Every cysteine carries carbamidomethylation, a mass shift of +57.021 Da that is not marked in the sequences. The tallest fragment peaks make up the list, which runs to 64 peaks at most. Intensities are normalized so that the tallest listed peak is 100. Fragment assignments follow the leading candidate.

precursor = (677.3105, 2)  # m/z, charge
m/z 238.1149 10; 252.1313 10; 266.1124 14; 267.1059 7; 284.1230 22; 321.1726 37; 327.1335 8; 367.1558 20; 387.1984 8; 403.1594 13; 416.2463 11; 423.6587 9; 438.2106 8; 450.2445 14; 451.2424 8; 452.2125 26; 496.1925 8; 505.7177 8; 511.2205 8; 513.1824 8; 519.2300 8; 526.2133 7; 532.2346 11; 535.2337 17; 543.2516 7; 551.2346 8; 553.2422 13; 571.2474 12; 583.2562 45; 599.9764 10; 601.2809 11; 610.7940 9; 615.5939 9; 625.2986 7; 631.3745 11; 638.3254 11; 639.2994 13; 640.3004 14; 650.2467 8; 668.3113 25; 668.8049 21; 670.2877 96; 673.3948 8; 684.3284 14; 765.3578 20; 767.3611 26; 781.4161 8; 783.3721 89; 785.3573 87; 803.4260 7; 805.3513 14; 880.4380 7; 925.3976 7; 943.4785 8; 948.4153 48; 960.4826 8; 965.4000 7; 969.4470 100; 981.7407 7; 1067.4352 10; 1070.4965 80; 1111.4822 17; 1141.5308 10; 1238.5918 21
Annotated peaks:
m/z 266.1124: b3-H2O
m/z 284.1230: b3
m/z 321.1726: y3
m/z 327.1335: y6-NH3 2+
m/z 367.1558: b4-H2O
m/z 387.1984: WLS internal
m/z 452.2125: y4
m/z 543.2516: a5
m/z 553.2422: b5-H2O
m/z 571.2474: b5
m/z 583.2562: y5
m/z 610.7940: y11-H2O 2+
m/z 668.3113: precursor-H2O 2+
m/z 668.8049: precursor-NH3 2+
m/z 670.2877: y6
m/z 684.3284: b6
m/z 765.3578: y7-H2O
m/z 783.3721: y7
m/z 969.4470: y8
m/z 1070.4965: y9
m/z 1141.5308: y10
m/z 1238.5918: y11
Suggested sequence: DPATWLSMMSSK [firm]
Formula: C58H92N14O19S2; Mass error: -3.0 ppm; Cleavages seen: 9 of 11; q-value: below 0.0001

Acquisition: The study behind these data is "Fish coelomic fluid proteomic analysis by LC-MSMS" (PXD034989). The protease here was trypsin. Instrument of acquisition: timsTOF Pro.